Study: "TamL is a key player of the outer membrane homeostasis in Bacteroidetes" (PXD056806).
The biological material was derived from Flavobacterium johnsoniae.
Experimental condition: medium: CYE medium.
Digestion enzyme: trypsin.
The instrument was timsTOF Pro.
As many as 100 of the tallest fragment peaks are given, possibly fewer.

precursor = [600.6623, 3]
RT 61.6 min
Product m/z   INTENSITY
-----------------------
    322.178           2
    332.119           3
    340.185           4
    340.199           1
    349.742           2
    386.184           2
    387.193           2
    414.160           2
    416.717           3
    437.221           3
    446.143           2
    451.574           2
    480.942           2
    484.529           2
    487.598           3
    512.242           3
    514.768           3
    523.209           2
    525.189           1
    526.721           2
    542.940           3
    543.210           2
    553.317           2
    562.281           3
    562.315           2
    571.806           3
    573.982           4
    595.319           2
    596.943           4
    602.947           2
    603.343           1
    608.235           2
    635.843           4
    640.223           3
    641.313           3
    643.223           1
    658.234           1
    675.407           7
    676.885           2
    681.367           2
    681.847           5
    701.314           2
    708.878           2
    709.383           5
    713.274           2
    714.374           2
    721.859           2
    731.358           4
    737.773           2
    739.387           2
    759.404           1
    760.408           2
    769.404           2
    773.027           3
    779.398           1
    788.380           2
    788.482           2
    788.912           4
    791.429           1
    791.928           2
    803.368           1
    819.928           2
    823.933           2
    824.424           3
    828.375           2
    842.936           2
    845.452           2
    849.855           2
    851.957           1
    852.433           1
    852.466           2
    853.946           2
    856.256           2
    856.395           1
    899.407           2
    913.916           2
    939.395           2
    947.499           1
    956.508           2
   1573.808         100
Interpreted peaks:
414.160  int. PDSN
562.315  y5
658.234  int. PDSNED
675.407  y6
681.367  y12++
788.482  y7
1573.808  y14
Proposed sequence: ILPDSNEDKILNSITK
Confidence: 0.65
Competing matches: ILPDSNEDKIINSITK 0.25
Leucine and isoleucine cannot be told apart here.
Measured neutral mass: 1798.965 Da